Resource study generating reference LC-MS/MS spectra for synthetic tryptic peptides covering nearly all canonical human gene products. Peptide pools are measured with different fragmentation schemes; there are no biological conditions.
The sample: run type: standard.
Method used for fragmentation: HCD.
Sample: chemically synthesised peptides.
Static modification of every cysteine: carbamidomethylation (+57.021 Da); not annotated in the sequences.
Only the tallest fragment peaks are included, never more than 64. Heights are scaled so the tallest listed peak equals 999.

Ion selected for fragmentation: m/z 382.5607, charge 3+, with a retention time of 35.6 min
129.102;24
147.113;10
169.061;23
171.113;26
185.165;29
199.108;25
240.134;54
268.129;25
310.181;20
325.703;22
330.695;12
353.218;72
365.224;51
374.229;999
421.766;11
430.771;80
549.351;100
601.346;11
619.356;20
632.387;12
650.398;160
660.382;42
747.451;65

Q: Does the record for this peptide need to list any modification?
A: Nope.

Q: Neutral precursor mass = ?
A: 1144.660 Da = 3 × (m/z − 1.00728).

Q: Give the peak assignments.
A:
* 374.229 = y6++
* 650.398 = y5+
* 549.351 = y4+
* 430.771 = y7++
* 747.451 = y6+
* 365.224 = y6-H2O++
* 171.113 = PT-CO internal
* 268.129 = b3-H2O+
* 199.108 = PT internal
* 129.102 = y1-H2O+
* 169.061 = b2-H2O+
* 325.703 = y5++
* 632.387 = y5-H2O+
* 421.766 = y7-H2O++
* 601.346 = PTFRV internal
* 147.113 = y1+

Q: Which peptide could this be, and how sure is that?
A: EGVIPTFRVK [0.99]

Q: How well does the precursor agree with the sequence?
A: The calculated m/z is 382.5608, so the error is -0.2 ppm.